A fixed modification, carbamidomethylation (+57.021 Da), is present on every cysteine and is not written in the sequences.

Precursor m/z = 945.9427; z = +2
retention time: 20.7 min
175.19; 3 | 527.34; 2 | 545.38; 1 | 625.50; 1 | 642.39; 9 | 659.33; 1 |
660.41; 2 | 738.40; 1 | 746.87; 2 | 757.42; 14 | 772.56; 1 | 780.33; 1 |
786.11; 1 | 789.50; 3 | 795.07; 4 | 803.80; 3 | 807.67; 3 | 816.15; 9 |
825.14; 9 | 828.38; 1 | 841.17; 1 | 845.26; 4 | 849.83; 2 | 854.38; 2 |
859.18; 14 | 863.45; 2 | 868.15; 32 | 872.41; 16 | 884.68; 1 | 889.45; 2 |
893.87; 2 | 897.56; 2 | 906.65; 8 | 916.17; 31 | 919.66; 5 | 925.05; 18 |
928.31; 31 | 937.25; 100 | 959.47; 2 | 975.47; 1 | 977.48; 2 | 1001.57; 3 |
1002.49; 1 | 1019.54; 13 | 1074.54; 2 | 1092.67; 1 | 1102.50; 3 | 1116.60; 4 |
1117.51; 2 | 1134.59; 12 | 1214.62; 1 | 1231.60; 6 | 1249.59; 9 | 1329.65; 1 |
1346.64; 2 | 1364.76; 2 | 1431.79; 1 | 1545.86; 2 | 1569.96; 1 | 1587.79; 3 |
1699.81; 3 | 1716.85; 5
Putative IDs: {"LEQRDDDTEETVRER": "confident, 99%"}
Molecular formula: C74H123N25O33 | Mass error: -0.4 ppm | Matched intensity: 56% | Bond coverage: 9 of 14 | Residues whose order the peaks leave open: L1-E2, Q3-R4, T8-E9, T11-R13
Explained peaks:
y1: 175.19
b4: 527.34
b5: 642.39
y5: 660.41
b6: 757.42
y6: 789.50
y13-H2O++: 816.15
y13++: 825.14
b7-H2O: 854.38
b14++: 859.18
b7: 872.41
precursor-H2O++: 937.25
y8-H2O: 1001.57
y8: 1019.54
b9: 1102.50
y9-H2O: 1116.60
y9: 1134.59
y10: 1249.59
y11-H2O: 1346.64
b13: 1587.79
b14-NH3: 1699.81
b14: 1716.85

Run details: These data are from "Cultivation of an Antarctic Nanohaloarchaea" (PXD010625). Conditions of this sample: run type: fraction series; organism: Candidatus Nanohaloarchaeum antarcticus with Halorubrum lacusprofundi (enrichment co-culture); material: cells (whole cell protein extract); extract: SDS-PAGE gel slice, in-gel trypsin digest; fraction: gel slice below 52 kDa. Proteins were proteolysed with trypsin. Note that the instrument was Orbitrap Fusion Lumos. Expect fragment mass errors of up to 0.5 m/z.